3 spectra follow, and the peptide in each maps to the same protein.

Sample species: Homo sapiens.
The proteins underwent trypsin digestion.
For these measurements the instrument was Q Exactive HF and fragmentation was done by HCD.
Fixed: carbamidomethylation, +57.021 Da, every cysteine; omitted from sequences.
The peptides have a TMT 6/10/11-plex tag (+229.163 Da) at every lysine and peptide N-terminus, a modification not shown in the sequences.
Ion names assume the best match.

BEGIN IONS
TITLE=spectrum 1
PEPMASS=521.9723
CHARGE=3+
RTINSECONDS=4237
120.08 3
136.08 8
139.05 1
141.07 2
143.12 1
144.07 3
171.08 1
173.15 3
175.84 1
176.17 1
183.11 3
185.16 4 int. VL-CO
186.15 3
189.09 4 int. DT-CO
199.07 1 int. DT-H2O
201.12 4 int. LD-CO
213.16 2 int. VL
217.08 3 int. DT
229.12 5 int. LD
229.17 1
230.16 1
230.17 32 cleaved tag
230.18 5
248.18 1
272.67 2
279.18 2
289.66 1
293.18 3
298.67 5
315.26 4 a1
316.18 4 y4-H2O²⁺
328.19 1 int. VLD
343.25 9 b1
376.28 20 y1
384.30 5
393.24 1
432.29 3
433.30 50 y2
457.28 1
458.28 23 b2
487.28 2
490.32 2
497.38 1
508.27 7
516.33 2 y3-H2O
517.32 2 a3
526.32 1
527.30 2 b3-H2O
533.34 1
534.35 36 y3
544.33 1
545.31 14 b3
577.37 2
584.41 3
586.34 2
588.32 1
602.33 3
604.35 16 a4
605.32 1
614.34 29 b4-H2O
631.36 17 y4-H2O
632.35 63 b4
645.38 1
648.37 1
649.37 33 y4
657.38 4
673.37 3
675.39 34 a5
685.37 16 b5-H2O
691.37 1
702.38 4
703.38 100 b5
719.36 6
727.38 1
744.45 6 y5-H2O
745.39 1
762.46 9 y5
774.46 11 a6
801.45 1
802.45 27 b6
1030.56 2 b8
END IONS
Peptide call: LDSSAVLDTGK
Est. probability: 99%

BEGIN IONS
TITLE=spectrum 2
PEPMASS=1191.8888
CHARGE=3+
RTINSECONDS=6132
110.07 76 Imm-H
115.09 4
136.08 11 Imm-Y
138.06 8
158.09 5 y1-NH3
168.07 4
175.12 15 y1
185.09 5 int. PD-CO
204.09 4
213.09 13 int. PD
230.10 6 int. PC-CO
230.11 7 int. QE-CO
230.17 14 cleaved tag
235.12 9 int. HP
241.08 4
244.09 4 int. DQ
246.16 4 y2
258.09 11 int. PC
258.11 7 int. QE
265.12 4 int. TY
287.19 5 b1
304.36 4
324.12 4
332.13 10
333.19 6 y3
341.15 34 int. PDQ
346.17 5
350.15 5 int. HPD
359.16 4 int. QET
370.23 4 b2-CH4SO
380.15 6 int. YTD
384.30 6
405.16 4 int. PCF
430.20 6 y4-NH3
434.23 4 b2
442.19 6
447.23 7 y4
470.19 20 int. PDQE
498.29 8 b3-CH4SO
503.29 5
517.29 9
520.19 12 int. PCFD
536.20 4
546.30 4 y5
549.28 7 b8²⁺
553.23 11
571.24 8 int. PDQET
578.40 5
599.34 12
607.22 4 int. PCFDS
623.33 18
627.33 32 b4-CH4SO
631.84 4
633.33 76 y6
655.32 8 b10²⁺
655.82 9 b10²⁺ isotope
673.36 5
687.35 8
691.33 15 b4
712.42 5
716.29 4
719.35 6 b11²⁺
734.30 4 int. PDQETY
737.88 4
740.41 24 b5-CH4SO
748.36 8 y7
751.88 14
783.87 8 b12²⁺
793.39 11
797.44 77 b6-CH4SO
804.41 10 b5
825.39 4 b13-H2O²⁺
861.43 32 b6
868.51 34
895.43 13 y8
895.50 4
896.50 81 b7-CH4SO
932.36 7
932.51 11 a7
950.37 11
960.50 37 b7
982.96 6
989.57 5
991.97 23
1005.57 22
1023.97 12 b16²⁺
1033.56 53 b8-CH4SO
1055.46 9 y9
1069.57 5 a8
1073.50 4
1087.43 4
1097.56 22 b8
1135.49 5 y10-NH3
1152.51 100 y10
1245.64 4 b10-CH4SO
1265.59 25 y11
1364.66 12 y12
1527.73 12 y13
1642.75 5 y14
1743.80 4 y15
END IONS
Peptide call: GM[+15.9949]QELGVHPDQETYTDYVIPCFDSVNSAR
Est. probability: 99%

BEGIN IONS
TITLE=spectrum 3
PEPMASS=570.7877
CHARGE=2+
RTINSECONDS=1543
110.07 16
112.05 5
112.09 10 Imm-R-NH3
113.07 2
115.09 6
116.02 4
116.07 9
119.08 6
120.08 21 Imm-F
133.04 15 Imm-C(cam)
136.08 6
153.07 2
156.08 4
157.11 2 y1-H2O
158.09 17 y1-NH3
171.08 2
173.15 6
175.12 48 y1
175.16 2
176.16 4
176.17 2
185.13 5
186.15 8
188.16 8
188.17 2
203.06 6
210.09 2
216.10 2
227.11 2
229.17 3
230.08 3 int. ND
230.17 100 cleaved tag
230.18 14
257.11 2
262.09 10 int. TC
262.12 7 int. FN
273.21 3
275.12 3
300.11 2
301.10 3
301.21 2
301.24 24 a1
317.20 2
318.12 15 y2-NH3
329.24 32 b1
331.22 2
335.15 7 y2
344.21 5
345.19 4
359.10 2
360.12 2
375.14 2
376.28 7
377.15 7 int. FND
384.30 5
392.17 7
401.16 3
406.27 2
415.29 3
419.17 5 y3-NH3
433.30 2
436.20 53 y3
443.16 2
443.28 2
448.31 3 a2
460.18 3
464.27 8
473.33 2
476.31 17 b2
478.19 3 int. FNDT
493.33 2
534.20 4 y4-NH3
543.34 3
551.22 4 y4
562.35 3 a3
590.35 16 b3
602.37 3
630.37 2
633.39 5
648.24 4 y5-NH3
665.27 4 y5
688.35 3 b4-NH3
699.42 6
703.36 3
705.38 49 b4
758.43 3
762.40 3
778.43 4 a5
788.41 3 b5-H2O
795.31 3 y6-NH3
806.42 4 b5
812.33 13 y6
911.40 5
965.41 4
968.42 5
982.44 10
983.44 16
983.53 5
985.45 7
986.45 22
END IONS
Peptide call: VFNDTCR
Est. probability: 99%

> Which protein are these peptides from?
Leucine-rich PPR motif-containing protein, mitochondrial (LRPPRC, P42704).

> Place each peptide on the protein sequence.
VFNDTCR (108-114), GMQELGVHPDQETYTDYVIPCFDSVNSAR (464-492), LDSSAVLDTGK (740-750).

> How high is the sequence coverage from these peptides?
The peptides include 47 of the 1394 residues of the protein (3%).